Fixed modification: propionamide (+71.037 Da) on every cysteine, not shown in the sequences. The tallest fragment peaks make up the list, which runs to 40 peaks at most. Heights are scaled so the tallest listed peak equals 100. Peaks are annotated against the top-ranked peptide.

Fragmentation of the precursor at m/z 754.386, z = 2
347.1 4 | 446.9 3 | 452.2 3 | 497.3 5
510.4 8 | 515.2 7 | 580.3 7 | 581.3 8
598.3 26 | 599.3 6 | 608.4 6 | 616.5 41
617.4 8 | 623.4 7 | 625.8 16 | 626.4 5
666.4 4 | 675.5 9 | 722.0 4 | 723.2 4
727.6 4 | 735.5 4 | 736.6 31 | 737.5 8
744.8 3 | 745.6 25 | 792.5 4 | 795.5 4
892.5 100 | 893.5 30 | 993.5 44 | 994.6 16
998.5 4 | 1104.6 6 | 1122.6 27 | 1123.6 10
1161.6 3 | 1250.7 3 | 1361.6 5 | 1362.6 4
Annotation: 510.4 -> y4, 623.4 -> y5 +I, 795.5 -> y7 +GD, 892.5 -> y8 +P, 446.9 -> y8^2, 993.5 -> y9 +T, 1122.6 -> y10 +E, 1250.7 -> y11 +Q, 625.8 -> y11^2, 675.5 -> y12^2 +V, 515.2 -> b5, 616.5 -> b6 +T, 998.5 -> b10, 1161.6 -> b11 +Y, 1361.6 -> b13 +TV, 1104.6 -> y10-18, 666.4 -> y12-18^2, 598.3 -> b6-18, 745.6 -> parent-18^2, 617.4 -> b6 M+1, 893.5 -> y8 M+1, 994.6 -> y9 M+1, 1123.6 -> y10 M+1, 1362.6 -> b13 M+1
Candidate peptides:
  GTVQETPGDIYTVK (0.99)
Modified residues: none; Chemical formula: C66H106N16O24; Cleavages seen: 10 of 13

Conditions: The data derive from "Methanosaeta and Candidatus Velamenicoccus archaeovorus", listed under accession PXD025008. Recorded for this sample: run type: fraction series; organism: Methanosaeta and Candidatus Velamenicoccus archaeovorus (enrichment culture); material: cells; medium: methanogenic medium with limonene as carbon source; extract: 10 000 S pellet (10kS cells); fraction: gel slice 02. Protease for the digest: trypsin. The measurements used LTQ Orbitrap Velos as the mass spectrometer and CID for fragmentation. The fragment scans are low resolution (about ±0.5 m/z).